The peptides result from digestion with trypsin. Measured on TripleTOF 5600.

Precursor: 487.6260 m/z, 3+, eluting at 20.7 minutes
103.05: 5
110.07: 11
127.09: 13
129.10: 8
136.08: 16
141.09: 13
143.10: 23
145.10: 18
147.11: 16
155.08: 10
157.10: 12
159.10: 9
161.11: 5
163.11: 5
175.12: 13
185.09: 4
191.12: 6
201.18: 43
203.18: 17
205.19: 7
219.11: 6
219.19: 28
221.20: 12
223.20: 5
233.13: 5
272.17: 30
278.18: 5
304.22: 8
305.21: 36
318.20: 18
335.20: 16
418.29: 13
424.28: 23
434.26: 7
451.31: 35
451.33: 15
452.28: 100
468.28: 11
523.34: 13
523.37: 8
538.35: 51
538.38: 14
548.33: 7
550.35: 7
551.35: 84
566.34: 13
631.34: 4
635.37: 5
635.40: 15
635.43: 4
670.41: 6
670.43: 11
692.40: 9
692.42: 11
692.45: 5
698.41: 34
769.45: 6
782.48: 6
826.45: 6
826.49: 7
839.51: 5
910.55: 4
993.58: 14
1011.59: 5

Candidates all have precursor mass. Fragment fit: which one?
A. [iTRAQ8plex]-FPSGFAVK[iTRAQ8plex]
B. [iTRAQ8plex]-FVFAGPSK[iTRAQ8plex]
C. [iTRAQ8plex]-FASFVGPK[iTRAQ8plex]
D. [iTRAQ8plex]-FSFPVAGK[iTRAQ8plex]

B
Matched b and y fragment ions: 2 for A, 9 for B, 2 for C and 2 for D.

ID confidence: very strong
Peak assignments:
m/z 451.31: y1
m/z 538.35: y2
m/z 635.40: y3
m/z 318.20: y3(2+)
m/z 692.42: y4
m/z 452.28: b1
m/z 551.35: b2
m/z 698.41: b3
m/z 769.45: b4
m/z 424.28: a1
m/z 670.43: a3
m/z 127.09: int(GP-CO)
m/z 155.08: int(GP)
m/z 157.10: int(PS-CO)
m/z 185.09: int(PS)
m/z 191.12: int(FA-CO)
m/z 219.11: int(FA)
m/z 305.21: tag ion